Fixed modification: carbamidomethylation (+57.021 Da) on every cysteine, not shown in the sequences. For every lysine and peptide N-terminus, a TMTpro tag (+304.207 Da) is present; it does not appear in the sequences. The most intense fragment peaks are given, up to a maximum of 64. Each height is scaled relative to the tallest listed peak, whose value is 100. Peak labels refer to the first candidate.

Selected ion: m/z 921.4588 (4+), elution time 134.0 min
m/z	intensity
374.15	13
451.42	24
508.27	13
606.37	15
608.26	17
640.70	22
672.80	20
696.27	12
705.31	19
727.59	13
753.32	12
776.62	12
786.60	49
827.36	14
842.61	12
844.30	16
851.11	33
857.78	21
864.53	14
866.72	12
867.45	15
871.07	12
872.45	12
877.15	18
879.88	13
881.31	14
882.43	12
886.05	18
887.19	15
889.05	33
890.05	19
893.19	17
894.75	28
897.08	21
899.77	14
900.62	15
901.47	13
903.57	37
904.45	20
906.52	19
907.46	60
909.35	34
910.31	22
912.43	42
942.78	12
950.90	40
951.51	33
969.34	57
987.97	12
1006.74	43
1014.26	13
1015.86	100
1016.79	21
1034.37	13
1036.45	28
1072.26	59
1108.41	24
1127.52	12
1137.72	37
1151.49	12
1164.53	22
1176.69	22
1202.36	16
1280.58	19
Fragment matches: {"y11++": 786.60, "y12++": 851.11, "y14++": 950.90, "y15++": 1015.86, "y16++": 1072.26, "y17++": 1137.72, "y18++": 1202.36, "y22+++": 969.34, "b3": 606.37, "b7": 1036.45, "b8": 1151.49, "b9": 1280.58, "b24+++": 1108.41, "b6 or y13++": 907.46}
Candidates:
  ATEDGEEDEEMIESIENLEDLKGHSVR (very high, 99%)
Monoisotopic mass: 3681.7813 Da
Explained intensity: 37%
Bond coverage: 12 of 26
Stretches of unproven order: A1-E3, D4-G5, S14-I15, N17-H24, S25-R27

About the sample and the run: Origin (species): Homo sapiens. The sample: strain: HEK293A; material: cells; extract: streptavidin pulldown of biotinylated proteins; multiplexed conditions: Galphaq(Q209L)-TurboID, Galphaq(wild type)-TurboID, TurboID-CaaX control. Cleavage enzyme: trypsin. MS/MS on Orbitrap Fusion, fragmentation by CID. Fragment m/z values are accurate only to about 0.5.